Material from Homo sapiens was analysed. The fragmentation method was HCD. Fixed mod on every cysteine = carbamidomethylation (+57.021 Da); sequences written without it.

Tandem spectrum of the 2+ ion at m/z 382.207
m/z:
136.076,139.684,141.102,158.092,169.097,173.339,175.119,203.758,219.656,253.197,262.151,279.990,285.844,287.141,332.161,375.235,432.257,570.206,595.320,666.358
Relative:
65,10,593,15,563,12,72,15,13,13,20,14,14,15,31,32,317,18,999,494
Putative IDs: {"PAYGLSR": 0.99}
Molecular formula: C34H54N10O10; Intensity explained: 96%; Bond coverage: 6 of 6; Source protein: Transgelin-2 (TAGLN2, P37802); Organism: Homo sapiens; Observed mass: 762.399 Da; Order not fixed by the main ion series: none
Peak labels: y1+ (175.119), y2+ (262.151), y3+ (375.235), y4+ (432.257), y5+ (595.320), y6+ (666.358), b2+ (169.097), b3+ (332.161), y1-NH3+ (158.092), a2+ (141.102), Imm-Y (136.076)